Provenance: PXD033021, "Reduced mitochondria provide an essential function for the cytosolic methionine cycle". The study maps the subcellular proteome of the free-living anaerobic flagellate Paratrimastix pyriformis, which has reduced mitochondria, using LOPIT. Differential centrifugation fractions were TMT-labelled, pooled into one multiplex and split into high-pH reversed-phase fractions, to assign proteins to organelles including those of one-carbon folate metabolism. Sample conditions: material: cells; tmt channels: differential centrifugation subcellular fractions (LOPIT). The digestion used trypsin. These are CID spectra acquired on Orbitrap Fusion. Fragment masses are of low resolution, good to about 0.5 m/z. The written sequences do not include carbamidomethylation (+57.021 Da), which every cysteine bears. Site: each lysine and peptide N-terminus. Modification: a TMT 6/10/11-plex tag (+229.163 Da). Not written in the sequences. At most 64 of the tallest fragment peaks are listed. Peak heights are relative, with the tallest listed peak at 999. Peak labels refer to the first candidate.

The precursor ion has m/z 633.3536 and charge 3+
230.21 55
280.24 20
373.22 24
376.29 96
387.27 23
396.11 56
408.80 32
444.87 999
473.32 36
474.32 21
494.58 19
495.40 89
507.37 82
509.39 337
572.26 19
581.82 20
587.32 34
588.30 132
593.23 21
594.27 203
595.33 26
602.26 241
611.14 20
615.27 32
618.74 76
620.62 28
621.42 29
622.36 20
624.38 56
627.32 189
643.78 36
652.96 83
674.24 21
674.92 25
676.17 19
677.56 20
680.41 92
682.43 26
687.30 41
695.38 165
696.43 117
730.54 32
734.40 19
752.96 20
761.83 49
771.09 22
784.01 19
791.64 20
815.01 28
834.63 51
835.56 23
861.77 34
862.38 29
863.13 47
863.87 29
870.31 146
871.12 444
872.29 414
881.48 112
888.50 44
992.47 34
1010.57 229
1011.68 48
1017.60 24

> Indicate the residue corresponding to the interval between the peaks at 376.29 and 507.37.
Measured gap 131.08 versus residue mass 131.04: a match to methionine (M).

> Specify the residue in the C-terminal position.
K, lysine.

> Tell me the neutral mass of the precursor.
From (m/z − 1.00728) × 3 we get 1897.039 Da.

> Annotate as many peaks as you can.
376.29: y1 +K
507.37: y2 +M
594.27: y3 +S
695.38: y4 +T
881.48: y5 +W
1010.57: y6 +E
387.27: b2^2 +KW
888.50: b3 +D
444.87: b3^2
1017.60: b4 +E
509.39: b4^2
602.26: b5^2 +W
652.96: b6^2 +T
992.47: y6-H2O
627.32: precursor-H2O^3
595.33: y3 isotope
1011.68: y6 isotope

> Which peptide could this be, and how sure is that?
KWDEWTSMK
Conf.: 0.99

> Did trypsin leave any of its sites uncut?
1 (after K1).

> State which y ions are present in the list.
y1, y2, y3, y4, y5 and y6.